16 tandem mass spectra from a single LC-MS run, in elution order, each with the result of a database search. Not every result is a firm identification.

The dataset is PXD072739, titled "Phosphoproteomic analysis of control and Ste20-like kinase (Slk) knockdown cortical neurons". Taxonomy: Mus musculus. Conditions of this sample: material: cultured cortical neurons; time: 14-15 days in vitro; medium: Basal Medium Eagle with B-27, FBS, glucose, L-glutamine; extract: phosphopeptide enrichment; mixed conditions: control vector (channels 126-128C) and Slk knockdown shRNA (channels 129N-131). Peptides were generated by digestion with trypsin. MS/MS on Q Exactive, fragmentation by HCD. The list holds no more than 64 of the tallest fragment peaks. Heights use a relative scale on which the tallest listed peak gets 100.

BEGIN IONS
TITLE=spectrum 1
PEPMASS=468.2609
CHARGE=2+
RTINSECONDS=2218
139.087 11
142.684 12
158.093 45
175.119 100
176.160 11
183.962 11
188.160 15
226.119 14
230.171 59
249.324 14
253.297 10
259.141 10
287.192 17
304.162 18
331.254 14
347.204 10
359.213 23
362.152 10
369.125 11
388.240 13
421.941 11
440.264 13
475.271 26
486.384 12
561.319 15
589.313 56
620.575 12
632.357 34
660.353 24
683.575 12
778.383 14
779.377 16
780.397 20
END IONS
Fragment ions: y1 +R at 175.119, y3 +AT at 347.204, b1 +[TMT6plex]-G at 287.192, b2 +T at 388.240, b3 +S at 475.271, b4 +N at 589.313, b5 +A at 660.353, y1-NH3 at 158.093, y2-NH3 at 259.141, a4 at 561.319, a5 at 632.357, tag ion at 230.171
Assignment: [TMT6plex]-GTSNATR (prob. 85%)
Calculated mass: 934.5035 Da | Bond coverage: 6 of 6 | Residues the ladder does not order: none

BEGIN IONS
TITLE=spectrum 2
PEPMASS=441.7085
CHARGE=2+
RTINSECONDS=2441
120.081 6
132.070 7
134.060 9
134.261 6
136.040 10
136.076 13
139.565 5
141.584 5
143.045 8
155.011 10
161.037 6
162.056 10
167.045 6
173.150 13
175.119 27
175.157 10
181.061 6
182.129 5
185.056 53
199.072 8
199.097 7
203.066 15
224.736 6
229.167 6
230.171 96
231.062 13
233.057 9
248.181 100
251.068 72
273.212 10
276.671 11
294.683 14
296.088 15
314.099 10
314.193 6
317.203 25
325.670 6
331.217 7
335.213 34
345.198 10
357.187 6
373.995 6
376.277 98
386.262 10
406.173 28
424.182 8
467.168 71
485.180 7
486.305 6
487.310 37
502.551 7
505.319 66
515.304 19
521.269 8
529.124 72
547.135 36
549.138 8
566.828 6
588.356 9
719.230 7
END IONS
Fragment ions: no assignments
Assignment: unassigned

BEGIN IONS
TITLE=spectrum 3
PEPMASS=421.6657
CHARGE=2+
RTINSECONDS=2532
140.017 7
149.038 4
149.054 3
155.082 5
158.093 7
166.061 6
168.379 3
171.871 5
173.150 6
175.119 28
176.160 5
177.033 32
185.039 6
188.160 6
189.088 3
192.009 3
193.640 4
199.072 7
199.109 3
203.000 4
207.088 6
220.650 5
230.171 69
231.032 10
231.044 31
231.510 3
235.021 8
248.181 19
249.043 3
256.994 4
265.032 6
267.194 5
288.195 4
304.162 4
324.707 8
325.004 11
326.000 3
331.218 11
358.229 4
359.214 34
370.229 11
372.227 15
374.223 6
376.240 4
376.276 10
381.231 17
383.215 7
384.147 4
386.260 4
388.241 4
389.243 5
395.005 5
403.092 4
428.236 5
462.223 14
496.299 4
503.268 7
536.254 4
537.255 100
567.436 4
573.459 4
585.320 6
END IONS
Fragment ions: no assignments
Assignment: no peptide assigned

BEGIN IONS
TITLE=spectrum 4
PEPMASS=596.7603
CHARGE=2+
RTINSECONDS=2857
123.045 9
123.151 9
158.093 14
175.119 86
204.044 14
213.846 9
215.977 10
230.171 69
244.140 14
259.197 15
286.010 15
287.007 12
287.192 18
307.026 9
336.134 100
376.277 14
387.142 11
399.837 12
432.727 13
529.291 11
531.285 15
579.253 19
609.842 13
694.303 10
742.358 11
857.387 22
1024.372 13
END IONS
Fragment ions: no assignments
Assignment: no peptide assigned

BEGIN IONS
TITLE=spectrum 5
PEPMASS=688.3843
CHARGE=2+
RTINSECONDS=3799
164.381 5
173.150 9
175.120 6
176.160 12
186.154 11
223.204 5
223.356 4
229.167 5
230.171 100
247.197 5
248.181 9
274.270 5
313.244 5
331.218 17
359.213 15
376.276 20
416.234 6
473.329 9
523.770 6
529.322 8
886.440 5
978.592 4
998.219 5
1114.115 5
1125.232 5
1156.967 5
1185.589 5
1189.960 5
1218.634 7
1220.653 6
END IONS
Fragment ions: no assignments
Assignment: no confident match

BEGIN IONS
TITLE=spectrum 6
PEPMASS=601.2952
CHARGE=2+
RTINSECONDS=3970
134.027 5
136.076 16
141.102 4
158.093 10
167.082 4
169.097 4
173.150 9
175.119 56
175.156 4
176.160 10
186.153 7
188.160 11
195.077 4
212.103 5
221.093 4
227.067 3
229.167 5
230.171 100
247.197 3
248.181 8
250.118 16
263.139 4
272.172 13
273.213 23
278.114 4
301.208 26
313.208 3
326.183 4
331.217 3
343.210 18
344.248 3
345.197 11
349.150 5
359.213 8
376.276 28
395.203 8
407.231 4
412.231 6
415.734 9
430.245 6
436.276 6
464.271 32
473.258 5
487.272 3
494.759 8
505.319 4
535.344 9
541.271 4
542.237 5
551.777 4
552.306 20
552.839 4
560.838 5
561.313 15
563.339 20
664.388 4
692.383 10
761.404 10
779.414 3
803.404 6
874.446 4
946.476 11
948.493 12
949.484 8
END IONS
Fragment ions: y1 +R at 175.119, y3 +PA at 343.210, b1 +[TMT6plex]-A at 301.208, b2 +Y at 464.271, b3 +V at 563.339, b4 +E at 692.383, y1-NH3 at 158.093, y3-NH3 at 326.183, y4-H3PO4 at 412.231, y5-H3PO4 at 541.271, y7-H3PO4 at 803.404, b5-H3PO4 at 761.404, a1 at 273.213, a2 at 436.276, a3 at 535.344, a4 at 664.388, p-H3PO4²⁺ at 552.306, PA-CO internal at 141.102, PA internal at 169.097, YV internal at 263.139, imm(Y) at 136.076, tag ion at 230.171
Assignment: [TMT6plex]-AYVES[Phospho]PAR (prob. 85%)
Calculated mass: 1200.5743 Da | Bond coverage: 6 of 7 | Residues the ladder does not order: P6-A7

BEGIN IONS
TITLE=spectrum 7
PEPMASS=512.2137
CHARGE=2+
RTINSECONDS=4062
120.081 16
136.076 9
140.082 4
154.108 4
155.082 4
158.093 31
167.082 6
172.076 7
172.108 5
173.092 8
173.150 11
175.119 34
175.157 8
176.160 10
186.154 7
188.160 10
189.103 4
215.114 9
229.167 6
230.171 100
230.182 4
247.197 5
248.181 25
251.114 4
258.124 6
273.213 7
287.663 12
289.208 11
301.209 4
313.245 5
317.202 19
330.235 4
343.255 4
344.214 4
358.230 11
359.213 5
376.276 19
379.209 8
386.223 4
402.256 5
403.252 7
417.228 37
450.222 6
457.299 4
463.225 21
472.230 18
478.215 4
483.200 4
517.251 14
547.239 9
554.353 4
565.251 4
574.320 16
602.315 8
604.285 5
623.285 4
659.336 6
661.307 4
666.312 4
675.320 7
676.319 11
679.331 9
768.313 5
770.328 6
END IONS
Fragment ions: no assignments
Assignment: unidentified

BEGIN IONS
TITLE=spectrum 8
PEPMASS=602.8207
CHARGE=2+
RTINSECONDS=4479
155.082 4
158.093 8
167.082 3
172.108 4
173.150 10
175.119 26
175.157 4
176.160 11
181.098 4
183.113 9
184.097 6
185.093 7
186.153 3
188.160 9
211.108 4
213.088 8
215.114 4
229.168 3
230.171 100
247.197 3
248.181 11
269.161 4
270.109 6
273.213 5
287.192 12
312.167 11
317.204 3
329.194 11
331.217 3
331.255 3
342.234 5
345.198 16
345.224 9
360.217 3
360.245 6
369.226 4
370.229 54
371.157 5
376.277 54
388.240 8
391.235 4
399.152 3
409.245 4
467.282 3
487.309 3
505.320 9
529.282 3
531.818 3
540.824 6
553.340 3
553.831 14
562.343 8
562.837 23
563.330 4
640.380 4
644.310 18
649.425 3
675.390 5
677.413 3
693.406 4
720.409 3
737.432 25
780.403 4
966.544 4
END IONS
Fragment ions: y1 +R at 175.119, y3 +PG at 329.194, y6 +PLT at 640.380, y7 +P at 737.432, b1 +[TMT6plex]-G at 287.192, y1-NH3 at 158.093, y2-NH3 at 215.114, y3-NH3 at 312.167, y7-NH3 at 720.409, y7-H2O²⁺ at 360.217, b2-H3PO4 at 370.229, b3-H3PO4 at 467.282, b5-H3PO4 at 677.413, p-H3PO4²⁺ at 553.831, PPLT internal at 409.245, tag ion at 230.171
Assignment: [TMT6plex]-GT[Phospho]PPLTPGR (prob. 90%)
Calculated mass: 1203.6216 Da | Bond coverage: 5 of 8 | Residues the ladder does not order: P4-T6, P7-G8

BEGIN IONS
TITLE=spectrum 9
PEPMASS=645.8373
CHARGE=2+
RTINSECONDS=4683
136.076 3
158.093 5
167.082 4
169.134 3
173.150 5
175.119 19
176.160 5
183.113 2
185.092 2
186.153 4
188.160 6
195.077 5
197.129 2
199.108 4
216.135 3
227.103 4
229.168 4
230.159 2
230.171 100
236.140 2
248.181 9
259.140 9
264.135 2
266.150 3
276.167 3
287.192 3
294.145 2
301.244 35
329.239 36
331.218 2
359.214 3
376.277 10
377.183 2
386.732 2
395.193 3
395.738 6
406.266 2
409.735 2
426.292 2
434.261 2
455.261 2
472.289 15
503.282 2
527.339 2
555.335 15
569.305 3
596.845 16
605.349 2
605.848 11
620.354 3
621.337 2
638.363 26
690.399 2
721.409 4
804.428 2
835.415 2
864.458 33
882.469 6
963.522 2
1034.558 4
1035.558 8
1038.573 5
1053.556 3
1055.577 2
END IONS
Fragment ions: y1 +R at 175.119, y2 +T at 276.167, y4 +PV at 472.289, b1 +[TMT6plex]-V at 329.239, b2 +P at 426.292, b3 +E at 555.335, y1-NH3 at 158.093, y2-NH3 at 259.140, y4-NH3 at 455.261, y6-H3PO4 at 638.363, y8-H3PO4 at 864.458, b5-H3PO4 at 721.409, a1 at 301.244, a3 at 527.339, p-H3PO4²⁺ at 596.845, PV-CO internal at 169.134, PV internal at 197.129, PE-CO internal at 199.108, PE internal at 227.103, tag ion at 230.171
Assignment: [TMT6plex]-VPEPS[Phospho]PVTR (prob. 85%)
Calculated mass: 1289.6584 Da | Bond coverage: 6 of 8 | Residues the ladder does not order: P4-S5, P6-V7

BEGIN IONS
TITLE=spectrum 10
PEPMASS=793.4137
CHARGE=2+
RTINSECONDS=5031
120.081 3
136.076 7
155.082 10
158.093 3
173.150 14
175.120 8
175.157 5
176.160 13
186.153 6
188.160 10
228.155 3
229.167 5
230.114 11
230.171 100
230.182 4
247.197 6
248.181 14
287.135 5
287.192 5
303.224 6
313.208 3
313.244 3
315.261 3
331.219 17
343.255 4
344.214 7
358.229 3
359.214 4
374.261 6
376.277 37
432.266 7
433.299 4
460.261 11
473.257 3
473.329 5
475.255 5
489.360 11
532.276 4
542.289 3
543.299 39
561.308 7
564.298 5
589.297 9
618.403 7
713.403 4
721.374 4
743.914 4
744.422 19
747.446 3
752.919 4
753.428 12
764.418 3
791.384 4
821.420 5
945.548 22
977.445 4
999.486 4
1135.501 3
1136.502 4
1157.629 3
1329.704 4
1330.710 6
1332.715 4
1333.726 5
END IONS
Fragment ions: y1 +K[TMT6plex] at 376.277, y2 +L at 489.360, y3 +E at 618.403, y4 +E at 747.446, y6 +PT at 945.548, b1 +[TMT6plex]-T at 331.219, b2 +E at 460.261, y8-H3PO4 at 1157.629, b3-H3PO4 at 543.299, b7-H3PO4 at 999.486, a1 at 303.224, a2 at 432.266, p-H3PO4²⁺ at 744.422, tag ion at 230.171
Assignment: [TMT6plex]-TET[Phospho]PTEELK[TMT6plex] (prob. 95%)
Calculated mass: 1584.8054 Da | Bond coverage: 7 of 8 | Residues the ladder does not order: P4-T5

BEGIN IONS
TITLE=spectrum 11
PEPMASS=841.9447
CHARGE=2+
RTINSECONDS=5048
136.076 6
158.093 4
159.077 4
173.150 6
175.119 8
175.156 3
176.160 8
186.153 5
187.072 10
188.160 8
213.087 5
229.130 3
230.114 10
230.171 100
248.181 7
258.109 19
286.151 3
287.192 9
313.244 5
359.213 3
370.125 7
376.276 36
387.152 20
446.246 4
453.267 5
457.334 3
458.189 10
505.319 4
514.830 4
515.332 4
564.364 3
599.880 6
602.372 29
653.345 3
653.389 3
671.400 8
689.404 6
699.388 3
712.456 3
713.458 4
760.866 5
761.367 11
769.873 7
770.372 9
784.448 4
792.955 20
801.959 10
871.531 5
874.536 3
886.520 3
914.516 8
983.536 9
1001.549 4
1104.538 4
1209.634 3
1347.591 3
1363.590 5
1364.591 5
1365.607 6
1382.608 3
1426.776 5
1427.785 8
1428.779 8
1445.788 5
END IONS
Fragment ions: no assignments
Assignment: no confident match

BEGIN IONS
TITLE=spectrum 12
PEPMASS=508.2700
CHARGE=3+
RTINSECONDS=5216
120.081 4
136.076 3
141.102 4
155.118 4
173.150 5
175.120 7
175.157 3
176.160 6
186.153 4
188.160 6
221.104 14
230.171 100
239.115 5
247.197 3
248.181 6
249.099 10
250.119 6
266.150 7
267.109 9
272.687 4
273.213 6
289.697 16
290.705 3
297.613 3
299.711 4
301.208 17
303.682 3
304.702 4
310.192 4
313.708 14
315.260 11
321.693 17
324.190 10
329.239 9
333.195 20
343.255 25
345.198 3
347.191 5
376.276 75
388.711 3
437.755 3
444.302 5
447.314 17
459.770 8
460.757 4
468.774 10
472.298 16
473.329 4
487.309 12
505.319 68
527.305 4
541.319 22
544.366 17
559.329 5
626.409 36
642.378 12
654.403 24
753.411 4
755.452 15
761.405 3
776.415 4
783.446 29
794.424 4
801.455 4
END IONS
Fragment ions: y1 +K[TMT6plex] at 376.276, y2 +E at 505.319, y3 +H at 642.378, y3²⁺ at 321.693, b1 +[TMT6plex]-I at 343.255, b2 +E at 472.298, y2-H2O at 487.309, y4-H2O at 753.411, b3-H3PO4 at 541.319, b4-H3PO4 at 654.403, b5-H3PO4 at 783.446, b6-H3PO4²⁺ at 460.757, a1 at 315.260, a2 at 444.302, EH-CO internal at 239.115, EH-H2O internal at 249.099, EH internal at 267.109, tag ion at 230.171
Assignment: [TMT6plex]-IES[Phospho]LEHEK[TMT6plex] (prob. 98%)
Calculated mass: 1521.7846 Da | Bond coverage: 5 of 7 | Residues the ladder does not order: S3-E5

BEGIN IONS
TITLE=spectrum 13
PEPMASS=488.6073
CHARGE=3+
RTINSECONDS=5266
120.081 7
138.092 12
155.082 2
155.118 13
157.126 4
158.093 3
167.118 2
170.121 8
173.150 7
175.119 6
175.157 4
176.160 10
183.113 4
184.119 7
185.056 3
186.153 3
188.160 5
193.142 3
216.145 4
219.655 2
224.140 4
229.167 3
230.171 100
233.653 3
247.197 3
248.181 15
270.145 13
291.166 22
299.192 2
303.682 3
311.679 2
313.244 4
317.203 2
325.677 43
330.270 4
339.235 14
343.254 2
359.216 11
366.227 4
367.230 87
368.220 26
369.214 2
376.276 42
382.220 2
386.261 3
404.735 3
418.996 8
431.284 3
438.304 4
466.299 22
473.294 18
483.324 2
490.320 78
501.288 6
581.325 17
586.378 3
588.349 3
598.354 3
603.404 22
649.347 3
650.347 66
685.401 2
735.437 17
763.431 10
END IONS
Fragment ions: y1 +K[TMT6plex] at 376.276, y2 +N at 490.320, y3 +I at 603.404, b1 +[TMT6plex]-H at 367.230, b1²⁺ at 184.119, b2 +V at 466.299, b2²⁺ at 233.653, b3 +D at 581.325, b3²⁺ at 291.166, y2-NH3 at 473.294, y3-NH3 at 586.378, b4-H3PO4 at 650.347, b4-H3PO4²⁺ at 325.677, b5-H3PO4 at 763.431, b5-H3PO4²⁺ at 382.220, a1 at 339.235, a2 at 438.304, tag ion at 230.171
Assignment: [TMT6plex]-HVDS[Phospho]IINK[TMT6plex] (prob. 90%)
Calculated mass: 1462.7951 Da | Bond coverage: 6 of 7 | Residues the ladder does not order: S4-I5

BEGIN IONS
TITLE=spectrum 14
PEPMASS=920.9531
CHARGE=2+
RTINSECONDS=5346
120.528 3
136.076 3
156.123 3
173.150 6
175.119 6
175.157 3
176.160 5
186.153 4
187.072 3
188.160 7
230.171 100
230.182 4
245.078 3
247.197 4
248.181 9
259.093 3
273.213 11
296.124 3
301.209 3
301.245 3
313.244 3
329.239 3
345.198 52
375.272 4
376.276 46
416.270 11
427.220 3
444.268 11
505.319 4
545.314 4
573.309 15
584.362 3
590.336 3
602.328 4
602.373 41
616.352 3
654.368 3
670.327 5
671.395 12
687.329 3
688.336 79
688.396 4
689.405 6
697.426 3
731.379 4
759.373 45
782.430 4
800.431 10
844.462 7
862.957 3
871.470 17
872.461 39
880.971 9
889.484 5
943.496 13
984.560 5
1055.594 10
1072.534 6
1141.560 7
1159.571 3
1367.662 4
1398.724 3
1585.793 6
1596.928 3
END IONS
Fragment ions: no assignments
Assignment: unknown

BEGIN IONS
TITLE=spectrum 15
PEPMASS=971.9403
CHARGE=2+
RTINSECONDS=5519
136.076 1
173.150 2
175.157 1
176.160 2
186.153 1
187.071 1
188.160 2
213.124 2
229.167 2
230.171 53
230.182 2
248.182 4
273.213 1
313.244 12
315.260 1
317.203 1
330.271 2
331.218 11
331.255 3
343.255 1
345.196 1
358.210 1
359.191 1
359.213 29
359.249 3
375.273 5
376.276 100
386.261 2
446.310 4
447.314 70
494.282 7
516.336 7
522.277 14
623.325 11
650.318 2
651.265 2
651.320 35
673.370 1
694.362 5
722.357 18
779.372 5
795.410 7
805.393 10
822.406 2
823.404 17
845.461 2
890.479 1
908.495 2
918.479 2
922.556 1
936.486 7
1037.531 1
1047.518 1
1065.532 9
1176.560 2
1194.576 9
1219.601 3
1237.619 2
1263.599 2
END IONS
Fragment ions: no assignments
Assignment: none found

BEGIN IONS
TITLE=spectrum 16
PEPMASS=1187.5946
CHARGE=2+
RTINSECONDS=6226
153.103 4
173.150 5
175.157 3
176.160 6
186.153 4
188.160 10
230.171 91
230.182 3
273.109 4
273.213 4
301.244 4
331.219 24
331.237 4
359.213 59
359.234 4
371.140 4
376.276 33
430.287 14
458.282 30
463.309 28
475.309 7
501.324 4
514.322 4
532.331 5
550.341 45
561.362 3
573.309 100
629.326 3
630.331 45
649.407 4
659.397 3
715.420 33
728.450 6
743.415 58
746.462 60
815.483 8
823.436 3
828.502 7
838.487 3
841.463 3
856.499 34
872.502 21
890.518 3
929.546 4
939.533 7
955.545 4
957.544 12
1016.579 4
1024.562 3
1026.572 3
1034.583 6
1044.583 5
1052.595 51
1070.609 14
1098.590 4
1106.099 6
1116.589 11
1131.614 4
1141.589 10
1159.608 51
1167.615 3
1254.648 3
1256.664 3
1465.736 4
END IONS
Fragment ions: no assignments
Assignment: unassigned